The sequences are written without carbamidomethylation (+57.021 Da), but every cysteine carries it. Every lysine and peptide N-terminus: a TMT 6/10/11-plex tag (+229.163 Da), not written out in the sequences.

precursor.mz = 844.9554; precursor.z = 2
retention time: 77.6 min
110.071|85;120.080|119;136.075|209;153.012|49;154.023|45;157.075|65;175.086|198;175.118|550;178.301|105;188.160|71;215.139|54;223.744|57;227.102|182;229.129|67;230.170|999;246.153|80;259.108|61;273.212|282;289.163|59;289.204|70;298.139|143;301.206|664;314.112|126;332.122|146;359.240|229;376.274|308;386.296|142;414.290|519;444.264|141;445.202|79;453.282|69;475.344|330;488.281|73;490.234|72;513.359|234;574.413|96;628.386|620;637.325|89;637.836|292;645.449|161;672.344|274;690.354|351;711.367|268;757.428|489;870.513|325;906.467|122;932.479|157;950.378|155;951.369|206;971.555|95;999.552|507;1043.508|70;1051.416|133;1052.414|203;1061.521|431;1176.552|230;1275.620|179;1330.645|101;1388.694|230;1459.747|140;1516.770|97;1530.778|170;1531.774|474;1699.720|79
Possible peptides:
  ALVDELEW[+15.9949]EIAR, very likely, 90%
Modifications: oxidation on W8
Chemical formula: C73[13C]4H122N17[15N]O24
Share of listed intensity explained: 60%
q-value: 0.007
Protein match: Protein canopy homolog 2 (Cnpy2, Q9QXT0)
Position in protein: 33-44
Taxon: Mus musculus
Neutral mass: 1687.896 Da
Order not fixed by the main ion series: none
Annotated peaks: 175.12 -> y1; 246.15 -> y2; 359.24 -> y3; 488.28 -> y4; 690.35 -> y5; 932.48 -> y7; 1061.52 -> y8; 1176.55 -> y9; 1275.62 -> y10; 1388.69 -> y11; 301.21 -> b1; 414.29 -> b2; 513.36 -> b3; 628.39 -> b4; 757.43 -> b5; 870.51 -> b6; 999.55 -> b7; 229.13 -> y2-NH3; 672.34 -> y5-H2O; 1043.51 -> y8-H2O; 273.21 -> a1; 386.30 -> a2; 971.56 -> a7; 314.11 -> internal EW[+15.9949]-H2O; 332.12 -> internal EW[+15.9949]; 230.17 -> tag ion

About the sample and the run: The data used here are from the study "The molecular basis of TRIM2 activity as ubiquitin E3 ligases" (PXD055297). The study covers Homo sapiens and Mus musculus. Sample details: method: TMT isobaric labelling, high pH reversed-phase fractionation, nanoLC-MS/MS DDA; fraction: fraction 10. Proteins were proteolysed with trypsin. MS/MS fragmentation: HCD.